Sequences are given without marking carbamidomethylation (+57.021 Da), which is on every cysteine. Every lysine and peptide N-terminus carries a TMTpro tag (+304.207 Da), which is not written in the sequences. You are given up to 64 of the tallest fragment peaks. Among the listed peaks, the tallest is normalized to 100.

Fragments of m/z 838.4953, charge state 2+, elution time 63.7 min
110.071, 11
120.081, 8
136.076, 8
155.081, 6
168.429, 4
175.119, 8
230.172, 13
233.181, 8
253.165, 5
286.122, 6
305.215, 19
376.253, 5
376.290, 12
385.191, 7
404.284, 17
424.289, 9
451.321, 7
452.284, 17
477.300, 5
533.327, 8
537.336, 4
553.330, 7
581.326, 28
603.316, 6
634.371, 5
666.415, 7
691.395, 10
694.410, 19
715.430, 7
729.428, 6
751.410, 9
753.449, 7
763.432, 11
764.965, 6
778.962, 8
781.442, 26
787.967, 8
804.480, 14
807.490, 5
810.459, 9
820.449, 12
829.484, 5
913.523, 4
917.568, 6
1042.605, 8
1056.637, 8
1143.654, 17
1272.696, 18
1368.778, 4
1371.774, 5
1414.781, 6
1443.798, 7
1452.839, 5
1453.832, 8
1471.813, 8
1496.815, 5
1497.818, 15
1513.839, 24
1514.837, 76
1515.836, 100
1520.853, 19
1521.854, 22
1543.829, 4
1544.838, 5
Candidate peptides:
1. VETGILRPGMVVT - 99%
Calculated mass: 1674.9663 Da
Backbone bonds with an ion: 9 of 12
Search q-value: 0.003
Protein: Elongation factor 1-alpha 2 (EEF1A2, Q05639)
Position in protein: 267-279
Protein's organism: Homo sapiens
Neutral mass: 1674.976 Da
Specificity: one end was not made by the enzyme
Residues the ladder does not order: P8-V11
Annotation: 305.215: whole tag, 376.290: a1, 404.284: b1, 533.327: b2, 537.336: b7++, 603.316: y6, 634.371: b3, 691.395: b4, 729.428: b11++, 778.962: b12++, 804.480: b5, 829.484: precursor-H2O++, 917.568: b6, 1042.605: y10, 1056.637: b7-NH3, 1143.654: y11, 1272.696: y12

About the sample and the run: The material is from Homo sapiens. Sample details: material: cells. Proteolysis was carried out with trypsin. For these spectra the fragmentation method was HCD.